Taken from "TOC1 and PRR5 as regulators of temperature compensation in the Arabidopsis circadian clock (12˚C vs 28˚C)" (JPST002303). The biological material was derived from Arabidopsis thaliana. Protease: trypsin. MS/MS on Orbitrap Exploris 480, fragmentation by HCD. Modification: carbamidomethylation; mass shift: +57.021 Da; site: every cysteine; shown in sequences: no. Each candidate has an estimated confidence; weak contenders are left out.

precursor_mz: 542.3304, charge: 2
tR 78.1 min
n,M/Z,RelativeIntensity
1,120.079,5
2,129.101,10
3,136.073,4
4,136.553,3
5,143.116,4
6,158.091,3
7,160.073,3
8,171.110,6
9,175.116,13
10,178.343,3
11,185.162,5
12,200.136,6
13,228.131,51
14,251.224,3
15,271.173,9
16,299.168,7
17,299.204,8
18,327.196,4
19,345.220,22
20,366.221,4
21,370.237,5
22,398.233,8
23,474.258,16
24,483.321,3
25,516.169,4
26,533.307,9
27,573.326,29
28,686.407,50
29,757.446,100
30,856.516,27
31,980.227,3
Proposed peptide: GGLVALVEGLR - very strong, 99%
Mods: none | Bond coverage: 7 of 10 | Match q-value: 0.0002 | Measured neutral mass: 1082.646 Da | Residues whose order the peaks leave open: G1-L3, G9-L10
Fragment matches:
- y1, 175.116
- y3, 345.220
- y4, 474.258
- y5, 573.326
- y6, 686.407
- y7, 757.446
- y8, 856.516
- b3, 228.131
- b4, 327.196
- b5, 398.233
- y1-NH3, 158.091
- y2-NH3, 271.173
- a3, 200.136
- a4, 299.204
- a5, 370.237
- internal GL-CO, 143.116
- internal GL, 171.110